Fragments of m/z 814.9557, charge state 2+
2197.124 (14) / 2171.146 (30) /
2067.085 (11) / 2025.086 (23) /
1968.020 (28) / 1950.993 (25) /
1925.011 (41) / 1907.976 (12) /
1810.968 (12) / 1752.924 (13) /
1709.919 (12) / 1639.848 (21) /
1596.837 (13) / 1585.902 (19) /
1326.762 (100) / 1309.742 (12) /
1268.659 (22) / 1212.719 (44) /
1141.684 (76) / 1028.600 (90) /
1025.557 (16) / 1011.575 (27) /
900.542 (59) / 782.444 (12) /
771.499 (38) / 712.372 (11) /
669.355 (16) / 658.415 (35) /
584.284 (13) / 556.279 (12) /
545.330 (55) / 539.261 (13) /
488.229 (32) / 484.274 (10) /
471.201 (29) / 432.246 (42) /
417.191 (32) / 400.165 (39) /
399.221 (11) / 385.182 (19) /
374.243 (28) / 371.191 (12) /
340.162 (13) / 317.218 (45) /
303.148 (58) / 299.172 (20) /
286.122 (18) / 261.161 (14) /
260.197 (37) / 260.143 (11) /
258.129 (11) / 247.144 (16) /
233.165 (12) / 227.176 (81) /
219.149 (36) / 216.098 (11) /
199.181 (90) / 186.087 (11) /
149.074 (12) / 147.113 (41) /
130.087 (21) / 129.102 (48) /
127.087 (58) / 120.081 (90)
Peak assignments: 147.113 = y1 +K, 260.197 = y2 +I, 317.218 = y3 +G, 432.246 = y4 +D, 545.330 = y5 +I, 658.415 = y6 +I, 771.499 = y7 +L, 900.542 = y8 +E, 1028.600 = y9 +Q, 1141.684 = y10 +L, 1212.719 = y11 +A, 1326.762 = y12 +N, 303.148 = b2 +MK[+43.0058], 417.191 = b3 +N, 488.229 = b4 +A, 129.102 = y1-H2O, 130.087 = y1-NH3, 1011.575 = y9-NH3, 1309.742 = y12-NH3, 286.122 = b2-NH3, 400.165 = b3-NH3, 471.201 = b4-NH3, 584.284 = b5-NH3, 186.087 = internal-NA, 199.181 = internal-LI-CO, 227.176 = internal-LI, 299.172 = internal-NAL, 371.191 = internal-LQE, 399.221 = internal-IIDG, 484.274 = internal-LQEL
Best hit: MK[+43.0058]NALQELIIDGIK
Estimated confidence: probable
Modifications: carbamylation on K2; Molecular formula: C71H125N19O22S; Calculated mass: 1627.8967 Da; Precursor error: +0.1 ppm; Bonds covered: 12 of 13; Measured neutral mass: 1627.897 Da

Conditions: organism=Enterobacter cloacae. Experimental condition: strain: ATCC 23355; material: cell lysate; extract: streptavidin enrichment of click-labelled proteins. Cleaved with trypsin. Spectrometer: Q Exactive Plus. Fragment peaks have been charge-reduced to 1+ wherever their charge could be determined.